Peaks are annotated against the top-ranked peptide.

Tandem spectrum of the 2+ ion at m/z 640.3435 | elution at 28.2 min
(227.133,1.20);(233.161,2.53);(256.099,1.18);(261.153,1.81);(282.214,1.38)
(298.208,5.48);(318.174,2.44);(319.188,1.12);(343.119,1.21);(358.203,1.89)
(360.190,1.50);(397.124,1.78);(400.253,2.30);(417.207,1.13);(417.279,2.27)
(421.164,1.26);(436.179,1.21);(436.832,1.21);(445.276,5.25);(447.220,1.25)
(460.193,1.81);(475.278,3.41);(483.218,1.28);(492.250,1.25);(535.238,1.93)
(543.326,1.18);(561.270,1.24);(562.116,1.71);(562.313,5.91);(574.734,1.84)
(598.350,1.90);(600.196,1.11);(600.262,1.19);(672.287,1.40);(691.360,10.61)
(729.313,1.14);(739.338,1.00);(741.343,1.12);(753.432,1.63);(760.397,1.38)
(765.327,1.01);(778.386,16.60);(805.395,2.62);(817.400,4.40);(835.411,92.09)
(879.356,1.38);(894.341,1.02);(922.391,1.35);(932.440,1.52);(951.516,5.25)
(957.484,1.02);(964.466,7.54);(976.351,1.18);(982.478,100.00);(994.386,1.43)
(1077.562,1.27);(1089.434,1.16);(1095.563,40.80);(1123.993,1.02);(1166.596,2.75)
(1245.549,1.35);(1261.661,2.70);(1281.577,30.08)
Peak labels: 298.208 b3, 319.188 y3, 358.203 y4-H2O, 417.279 a4, 421.164 int(FGSE), 445.276 b4, 475.278 y5, 483.218 y10-NH3(2+), 562.313 y6, 691.360 y7, 760.397 y8-H2O, 778.386 y8, 805.395 b8, 817.400 y9-H2O, 835.411 y9, 964.466 y10-H2O, 982.478 y10, 1077.562 y11-H2O, 1095.563 y11, 1166.596 y12
Peptide: LAIFGSESVGTAK
Probability: 0.99
Molecular formula: C57H94N14O19
Error: -7.4 ppm
Explained intensity: 76%
Bond coverage: 9 of 12
Taxon: Periconia digitata

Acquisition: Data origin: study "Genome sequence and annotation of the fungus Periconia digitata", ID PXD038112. The sample was obtained from Periconia digitata. The sample: strain: Y3 (CNCM I-4278); material: mycelium. The enzyme used for digestion was trypsin. The spectra were recorded on timsTOF Pro.